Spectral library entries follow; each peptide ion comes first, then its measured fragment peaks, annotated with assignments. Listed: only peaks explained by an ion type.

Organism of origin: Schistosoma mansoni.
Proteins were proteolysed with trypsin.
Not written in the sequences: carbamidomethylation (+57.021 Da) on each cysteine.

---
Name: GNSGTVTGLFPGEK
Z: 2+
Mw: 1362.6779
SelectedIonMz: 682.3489
MZ: [120.081,129.102,130.087,147.113,155.045,155.082,172.072,173.128,201.124,228.098,242.078,246.108,258.145,259.105,272.161,276.156,284.124,299.100,318.181,333.178,399.164,400.147,412.222,419.230,430.230,559.288,577.299,690.385,747.405,848.452,947.520,1048.568,1105.596]
rel_int: [6,5,2,5,4,2,10,2,2,4,2,2,2,3,5,2,9,4,2,5,2,5,4,2,100,4,20,2,21,50,18,4,4]
assignment: ["Imm-F","y1-H2O","y1-NH3","y1","b2-NH3","int. PG","b2","int. TV-CO","int. TV","int. SGT-H2O","b3-NH3","int. SGT","y2-H2O","b3","int. TGL","y2","int. PGE","b4-NH3","int. GLF","y3","b5-H2O","b5-NH3","y4-H2O","int. TGLF","y4","y5-H2O","y5","y6","y7","y8","y9","y10","y11"]
Match probability: 99%

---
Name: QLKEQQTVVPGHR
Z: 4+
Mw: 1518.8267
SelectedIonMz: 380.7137
MZ: [110.071,127.087,155.081,158.093,169.134,173.129,175.119,195.087,197.128,201.123,224.139,233.630,257.124,258.145,292.141,295.151,312.177,352.172,369.199,449.226,466.252,482.261,499.283,565.320,610.318,838.443]
rel_int: [19,1,2,3,2,11,24,2,11,7,1,3,5,2,2,1,5,1,25,7,100,3,2,11,2,2]
assignment: ["Imm-H","int. PG-CO","int. PG","y1-NH3","int. VP-CO","int. TV-CO","y1","int. GH","int. VP","int. TV","b2-H2O","y4^2","int. QQ","int. KE","int. PGH","y2-NH3","y2","y3-NH3","y3","y4-NH3","y4","b4-NH3","b4","y5","b5-NH3","b7-H2O"]
Match probability: 99%